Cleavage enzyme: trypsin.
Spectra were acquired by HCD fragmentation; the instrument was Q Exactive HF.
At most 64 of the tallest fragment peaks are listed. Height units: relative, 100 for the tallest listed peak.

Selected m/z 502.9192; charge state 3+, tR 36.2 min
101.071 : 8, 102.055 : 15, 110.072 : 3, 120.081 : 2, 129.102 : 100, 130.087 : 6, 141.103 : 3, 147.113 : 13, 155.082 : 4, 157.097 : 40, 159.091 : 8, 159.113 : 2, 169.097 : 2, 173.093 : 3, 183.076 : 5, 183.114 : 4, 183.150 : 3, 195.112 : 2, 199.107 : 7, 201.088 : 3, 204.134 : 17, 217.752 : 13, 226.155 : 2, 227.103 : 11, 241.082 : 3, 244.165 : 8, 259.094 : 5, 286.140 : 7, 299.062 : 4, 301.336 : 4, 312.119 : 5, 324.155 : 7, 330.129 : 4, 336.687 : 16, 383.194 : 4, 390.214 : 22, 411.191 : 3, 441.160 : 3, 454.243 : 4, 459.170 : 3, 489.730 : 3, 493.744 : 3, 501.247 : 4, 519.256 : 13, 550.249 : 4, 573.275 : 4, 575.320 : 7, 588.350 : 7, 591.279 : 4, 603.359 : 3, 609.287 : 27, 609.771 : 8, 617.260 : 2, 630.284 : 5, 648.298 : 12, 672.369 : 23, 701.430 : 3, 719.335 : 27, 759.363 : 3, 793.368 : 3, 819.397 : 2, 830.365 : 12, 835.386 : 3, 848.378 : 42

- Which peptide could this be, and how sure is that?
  {"TPSPPEPEPAGTAQK": 0.99}

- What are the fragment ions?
  y1 +K 147.113
y6 575.320
y7 +P 672.369
y7(2+) 336.687
b2 +TP 199.107
b3 +S 286.140
b4 +P 383.194
b6 +PE 609.287
b8 +PE 835.386
y1-18 129.102
y1-17 130.087
b6-18 591.279
imm Q 101.071
imm E 102.055
Looks chimeric with: GVEAEEWGK, charge 2, m/z 502.74; its peaks: b2 157.097, y2 204.134, y3 390.214, y4 519.256, y5 648.298, y6 719.335, y7 848.378